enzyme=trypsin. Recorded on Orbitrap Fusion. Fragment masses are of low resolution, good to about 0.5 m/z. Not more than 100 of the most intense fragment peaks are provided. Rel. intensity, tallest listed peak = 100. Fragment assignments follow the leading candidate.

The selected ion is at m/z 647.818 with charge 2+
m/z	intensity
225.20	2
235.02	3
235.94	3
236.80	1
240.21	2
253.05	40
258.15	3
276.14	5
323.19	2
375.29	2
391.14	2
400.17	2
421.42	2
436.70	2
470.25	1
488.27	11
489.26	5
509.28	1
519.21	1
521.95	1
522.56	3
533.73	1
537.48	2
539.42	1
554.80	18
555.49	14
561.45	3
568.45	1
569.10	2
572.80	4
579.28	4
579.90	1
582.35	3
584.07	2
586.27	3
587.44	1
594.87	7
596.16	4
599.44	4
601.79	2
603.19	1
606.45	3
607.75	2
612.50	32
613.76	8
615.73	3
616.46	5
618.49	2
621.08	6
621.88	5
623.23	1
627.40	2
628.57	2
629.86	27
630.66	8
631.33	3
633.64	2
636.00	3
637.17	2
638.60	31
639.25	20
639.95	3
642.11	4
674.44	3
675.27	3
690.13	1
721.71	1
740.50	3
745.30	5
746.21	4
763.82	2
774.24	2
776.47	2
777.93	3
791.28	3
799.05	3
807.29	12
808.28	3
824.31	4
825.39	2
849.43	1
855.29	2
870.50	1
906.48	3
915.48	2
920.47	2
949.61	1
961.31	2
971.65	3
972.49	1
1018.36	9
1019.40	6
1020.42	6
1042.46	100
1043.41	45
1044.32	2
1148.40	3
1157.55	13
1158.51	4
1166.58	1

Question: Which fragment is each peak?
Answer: 276.14 [y(2)], 375.29 [y(3)], 488.27 [y(4)], 745.30 [y(7)], 1042.46 [y(10)], 1157.55 [y(11)], 579.28 [y(11)^2], 253.05 [b(2)], 807.29 [b(8)], 920.47 [b(9)], 1019.40 [b(10)], 1148.40 [b(11)], 258.15 [y(2)-18], 586.27 [y(5)-17], 235.02 [b(2)-18], 638.60 [precursor-18^2], 587.44 [y(5)-17 M+1], 808.28 [b(8) M+1], 1043.41 [y(10) M+1], 1158.51 [y(11) M+1]

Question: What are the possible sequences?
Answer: HDPAEAADIVEK
Confidence: 0.99

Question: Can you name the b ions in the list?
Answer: b2, b8, b9, b10 and b11.

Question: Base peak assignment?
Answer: At m/z 1042.46: y(10), corresponding to the last 10 residues (PAEAADIVEK), charge 1+.